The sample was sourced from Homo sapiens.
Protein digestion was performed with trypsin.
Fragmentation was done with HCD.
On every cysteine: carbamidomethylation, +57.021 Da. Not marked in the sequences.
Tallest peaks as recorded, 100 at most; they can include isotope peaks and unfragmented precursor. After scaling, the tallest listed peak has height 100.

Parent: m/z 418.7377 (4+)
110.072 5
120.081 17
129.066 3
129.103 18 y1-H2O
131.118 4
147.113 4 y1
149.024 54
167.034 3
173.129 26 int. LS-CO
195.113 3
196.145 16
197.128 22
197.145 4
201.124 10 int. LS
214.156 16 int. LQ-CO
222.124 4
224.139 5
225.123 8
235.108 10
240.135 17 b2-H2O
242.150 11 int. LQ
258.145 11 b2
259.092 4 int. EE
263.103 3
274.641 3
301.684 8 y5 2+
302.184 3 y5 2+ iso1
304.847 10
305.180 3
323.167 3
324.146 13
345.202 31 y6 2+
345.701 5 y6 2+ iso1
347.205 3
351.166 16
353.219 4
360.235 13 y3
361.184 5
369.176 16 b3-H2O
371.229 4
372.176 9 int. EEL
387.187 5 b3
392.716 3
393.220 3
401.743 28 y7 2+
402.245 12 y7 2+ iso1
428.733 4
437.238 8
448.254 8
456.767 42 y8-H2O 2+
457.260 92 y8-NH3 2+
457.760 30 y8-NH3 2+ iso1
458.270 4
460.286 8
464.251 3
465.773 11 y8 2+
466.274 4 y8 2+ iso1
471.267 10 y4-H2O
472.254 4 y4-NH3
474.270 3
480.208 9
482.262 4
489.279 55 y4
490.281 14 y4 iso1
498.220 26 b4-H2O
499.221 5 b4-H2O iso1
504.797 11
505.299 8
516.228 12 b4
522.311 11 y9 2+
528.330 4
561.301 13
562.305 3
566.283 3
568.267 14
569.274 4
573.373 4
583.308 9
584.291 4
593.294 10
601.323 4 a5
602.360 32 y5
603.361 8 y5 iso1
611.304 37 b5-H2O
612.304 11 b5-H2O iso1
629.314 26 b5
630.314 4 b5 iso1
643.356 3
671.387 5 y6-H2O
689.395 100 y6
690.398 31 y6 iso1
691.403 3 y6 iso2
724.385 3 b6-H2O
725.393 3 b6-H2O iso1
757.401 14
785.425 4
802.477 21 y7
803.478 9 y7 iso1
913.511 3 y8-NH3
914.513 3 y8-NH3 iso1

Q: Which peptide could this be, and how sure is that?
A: EKEELLQLSIERGK
Reliability: 0.99

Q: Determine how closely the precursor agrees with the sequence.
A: Calculated m/z: 418.7374; error: +0.8 ppm.

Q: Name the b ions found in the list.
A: b2, b3, b4 and b5.

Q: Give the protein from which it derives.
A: Coiled-coil domain-containing protein 89 (CCDC89, Q8N998), residues 271 to 284.